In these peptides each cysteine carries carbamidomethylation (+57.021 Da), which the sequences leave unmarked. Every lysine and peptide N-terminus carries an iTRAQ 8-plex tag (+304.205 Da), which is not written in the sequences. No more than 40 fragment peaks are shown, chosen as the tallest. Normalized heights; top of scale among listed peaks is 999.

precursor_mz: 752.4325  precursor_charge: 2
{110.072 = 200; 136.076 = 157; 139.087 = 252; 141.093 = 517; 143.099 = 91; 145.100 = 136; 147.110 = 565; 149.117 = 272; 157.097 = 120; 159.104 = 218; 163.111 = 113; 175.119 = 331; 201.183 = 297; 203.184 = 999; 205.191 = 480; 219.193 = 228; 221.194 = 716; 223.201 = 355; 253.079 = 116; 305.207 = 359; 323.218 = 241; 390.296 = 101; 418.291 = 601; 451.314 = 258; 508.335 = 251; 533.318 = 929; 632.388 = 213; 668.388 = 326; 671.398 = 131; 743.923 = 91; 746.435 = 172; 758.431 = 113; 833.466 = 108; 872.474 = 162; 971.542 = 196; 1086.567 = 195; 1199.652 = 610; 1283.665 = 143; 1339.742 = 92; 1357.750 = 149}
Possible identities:
* LDVNSYGK: 0.99
Calculated mass: 1502.8554 Da; Mass error: -3.3 ppm; Bond coverage: 7 of 7; Source protein: Gamma-interferon-inducible lysosomal thiol reductase (C7M84_018780, A0A423SGN1); Location: 60-67; Taxon: Penaeus vannamei; Precursor neutral mass: 1502.850 Da; Cleavage: one end was not made by the enzyme; Order not fixed by the main ion series: none
Identified fragments: 451.314 y(1), 508.335 y(2), 671.398 y(3), 758.431 y(4), 872.474 y(5), 971.542 y(6), 1086.567 y(7), 418.291 b(1), 533.318 b(2), 632.388 b(3), 746.435 b(4), 833.466 b(5), 390.296 a(1), 743.923 p-NH3^2, 136.076 immonium Y

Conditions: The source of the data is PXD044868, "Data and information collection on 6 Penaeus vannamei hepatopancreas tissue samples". Sampled organism(s): Penaeus vannamei. Sample conditions: material: hepatopancreas; treatment: white spot syndrome virus infection; time: 12 h post infection. Peptides were produced with trypsin as the protease. Measurements were performed with Q Exactive HF as the instrument.